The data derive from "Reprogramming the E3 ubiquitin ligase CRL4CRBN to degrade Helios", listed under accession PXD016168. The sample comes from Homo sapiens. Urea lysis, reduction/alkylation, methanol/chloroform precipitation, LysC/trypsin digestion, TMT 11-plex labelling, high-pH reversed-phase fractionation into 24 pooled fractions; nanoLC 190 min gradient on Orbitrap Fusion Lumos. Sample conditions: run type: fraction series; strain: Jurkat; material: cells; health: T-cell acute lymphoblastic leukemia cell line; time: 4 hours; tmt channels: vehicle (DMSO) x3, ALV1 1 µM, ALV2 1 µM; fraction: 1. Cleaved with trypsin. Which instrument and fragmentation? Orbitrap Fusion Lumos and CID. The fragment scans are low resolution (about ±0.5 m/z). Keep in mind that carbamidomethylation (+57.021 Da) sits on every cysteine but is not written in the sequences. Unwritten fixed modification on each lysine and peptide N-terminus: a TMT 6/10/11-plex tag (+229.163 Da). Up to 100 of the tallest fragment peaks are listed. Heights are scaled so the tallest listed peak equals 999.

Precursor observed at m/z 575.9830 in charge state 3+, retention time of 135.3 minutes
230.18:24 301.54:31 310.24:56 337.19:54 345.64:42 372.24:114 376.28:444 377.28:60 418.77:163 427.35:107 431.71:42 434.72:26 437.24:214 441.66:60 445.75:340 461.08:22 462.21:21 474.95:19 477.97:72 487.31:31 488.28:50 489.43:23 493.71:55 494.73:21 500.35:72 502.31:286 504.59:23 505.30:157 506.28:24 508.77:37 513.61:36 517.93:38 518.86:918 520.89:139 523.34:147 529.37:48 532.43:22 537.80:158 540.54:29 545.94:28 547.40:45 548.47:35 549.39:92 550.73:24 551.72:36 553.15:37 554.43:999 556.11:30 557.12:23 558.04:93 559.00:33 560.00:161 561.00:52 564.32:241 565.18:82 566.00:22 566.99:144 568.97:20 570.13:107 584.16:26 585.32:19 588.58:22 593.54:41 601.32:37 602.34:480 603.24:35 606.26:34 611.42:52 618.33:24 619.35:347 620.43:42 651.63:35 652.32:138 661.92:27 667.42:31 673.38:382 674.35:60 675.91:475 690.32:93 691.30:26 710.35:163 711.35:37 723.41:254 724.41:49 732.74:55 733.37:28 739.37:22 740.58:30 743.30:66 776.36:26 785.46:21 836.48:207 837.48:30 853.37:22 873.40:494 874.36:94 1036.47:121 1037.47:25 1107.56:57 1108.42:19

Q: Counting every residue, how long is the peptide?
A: Length: 10 residues.

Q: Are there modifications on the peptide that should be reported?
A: No, there is none to report.

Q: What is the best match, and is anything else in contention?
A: GLFYYYANEK (0.98)

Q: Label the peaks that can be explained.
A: 376.28 -> y1, 505.30 -> y2, 619.35 -> y3, 690.32 -> y4, 853.37 -> y5, 427.35 -> y5^2+, 508.77 -> y6^2+, 547.40 -> b3, 710.35 -> b4, 873.40 -> b5, 437.24 -> b5^2+, 1036.47 -> b6, 518.86 -> b6^2+, 1107.56 -> b7, 554.43 -> b7^2+, 675.91 -> b9^2+, 487.31 -> y2-18, 488.28 -> y2-17, 601.32 -> y3-18, 673.38 -> y4-17, 372.24 -> a2, 602.34 -> b8-18^2+ or y3-17, 570.13 -> p-18^3+, 377.28 -> y1 isotope, 506.28 -> y2 isotope, 620.43 -> y3 isotope, 674.35 -> y4-17 isotope, 691.30 -> y4 isotope, 874.36 -> b5 isotope, 1037.47 -> b6 isotope, 1108.42 -> b7 isotope

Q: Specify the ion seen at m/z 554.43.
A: The peak at m/z 554.43 belongs to b7^2+, i.e. the first 7 residues (GLFYYYA), charge 2+.

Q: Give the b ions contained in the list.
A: b3, b4, b5, b6, b7 and b9.

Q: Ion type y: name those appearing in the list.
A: y1, y2, y3, y4, y5 and y6.